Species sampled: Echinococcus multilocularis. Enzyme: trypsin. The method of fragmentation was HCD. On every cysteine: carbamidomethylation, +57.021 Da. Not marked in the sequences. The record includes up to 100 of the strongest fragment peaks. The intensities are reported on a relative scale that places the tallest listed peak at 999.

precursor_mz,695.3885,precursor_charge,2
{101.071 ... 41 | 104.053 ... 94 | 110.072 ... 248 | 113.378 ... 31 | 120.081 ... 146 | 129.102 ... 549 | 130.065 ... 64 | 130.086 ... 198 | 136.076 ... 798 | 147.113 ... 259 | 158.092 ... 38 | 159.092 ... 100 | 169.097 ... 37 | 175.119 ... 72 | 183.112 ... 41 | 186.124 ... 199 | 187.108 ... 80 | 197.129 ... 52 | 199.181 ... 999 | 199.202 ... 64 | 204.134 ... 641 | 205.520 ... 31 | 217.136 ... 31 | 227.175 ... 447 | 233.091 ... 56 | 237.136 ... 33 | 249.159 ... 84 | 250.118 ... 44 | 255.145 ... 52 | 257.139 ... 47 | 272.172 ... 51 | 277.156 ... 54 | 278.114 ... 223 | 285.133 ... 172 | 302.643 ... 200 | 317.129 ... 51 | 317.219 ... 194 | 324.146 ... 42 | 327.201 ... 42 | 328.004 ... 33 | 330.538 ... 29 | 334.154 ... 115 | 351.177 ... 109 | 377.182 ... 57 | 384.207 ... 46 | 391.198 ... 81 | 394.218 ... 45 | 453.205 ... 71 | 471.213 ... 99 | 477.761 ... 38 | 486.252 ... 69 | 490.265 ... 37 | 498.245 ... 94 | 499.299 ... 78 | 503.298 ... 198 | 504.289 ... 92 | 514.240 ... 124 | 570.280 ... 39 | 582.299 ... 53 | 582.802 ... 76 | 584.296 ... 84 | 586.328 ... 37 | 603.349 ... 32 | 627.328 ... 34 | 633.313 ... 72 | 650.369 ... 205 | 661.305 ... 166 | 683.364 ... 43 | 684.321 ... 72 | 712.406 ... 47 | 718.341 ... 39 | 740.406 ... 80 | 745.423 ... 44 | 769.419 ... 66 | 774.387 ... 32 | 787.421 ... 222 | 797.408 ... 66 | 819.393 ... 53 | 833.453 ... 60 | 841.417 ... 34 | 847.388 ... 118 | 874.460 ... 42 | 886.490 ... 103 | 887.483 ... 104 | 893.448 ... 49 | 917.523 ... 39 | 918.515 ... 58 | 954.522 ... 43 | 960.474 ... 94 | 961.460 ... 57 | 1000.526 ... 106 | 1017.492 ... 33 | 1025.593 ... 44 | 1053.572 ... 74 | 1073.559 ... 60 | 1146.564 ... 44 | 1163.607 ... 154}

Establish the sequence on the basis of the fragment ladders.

The precursor's neutral mass is 1388.762 Da, given m/z 695.3885 and charge 2+.

y-ion ladder, read starting at the C-terminus, from H2O plus a proton (19.018):
y1 147.113: +128.095 = K
y2 204.134: +57.021 = G
y3 317.219: +113.085 = L/I
y4 503.298: +186.079 = W
y5 650.369: +147.071 = F
y6 787.421: +137.052 = H
y7 886.490: +99.069 = V
y8 1000.526: +114.036 = N
y9 1163.607: +163.081 = Y
Interval from the last y ion to the full peptide (MH+): 226.16 = perhaps L/I + L/I

b ladder, read from the N-terminal end, beginning with a proton (1.007):
b2 227.175: +226.168 = perhaps L/I + L/I
b4 504.289: +277.114 = a gap that may be N + Y (this step gives no order)
b5 603.349: +99.060 = V
b6 740.406: +137.057 = H
b7 887.483: +147.077 = F
b8 1073.559: +186.076 = W
What remains between the final b ion and the whole peptide (MH+, less water)? 298.20 = a gap that this step does not resolve

Partial sequence: <226.168>YNVHFWLGK. I and L are not distinguished.

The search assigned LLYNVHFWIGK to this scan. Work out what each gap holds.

LL accounts for the 226.168 gap (calc. 226.168).
The peptide's calculated mass is 1388.760 Da.

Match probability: 0.99
Peak identities: y1+ (147.113) | y2+ (204.134) | y3+ (317.219) | y4+ (503.298) | y5+ (650.369) | y6+ (787.421) | y6++ (394.218) | y7+ (886.490) | y8+ (1000.526) | y9+ (1163.607) | y9++ (582.299) | b2+ (227.175) | b4+ (504.289) | b5+ (603.349) | b6+ (740.406) | b7+ (887.483) | b8+ (1073.559) | y1-H2O+ (129.102) | y1-NH3+ (130.086) | y2-H2O+ (186.124) | y2-NH3+ (187.108) | y9-NH3+ (1146.564) | b5-NH3+ (586.328) | a2+ (199.181) | int(VH) (237.136) | int(LY-CO) (249.159) | int(YN-CO) (250.118) | int(HF-CO) (257.139) | int(LY) (277.156) | int(YN) (278.114) | int(HF) (285.133) | int(FW) (334.154) | int(NVH) (351.177) | int(YNV) (377.182) | int(LYN) (391.198) | int(HFW) (471.213) | int(LYNV) (490.265) | int(NVHF) (498.245) | int(YNVH) (514.240) | int(VHFW) (570.280) | int(HFWI) (584.296) | imm. H (110.072) | imm. F (120.081) | imm. Y (136.076) | imm. W (159.092) | y9++ M+1 (582.802)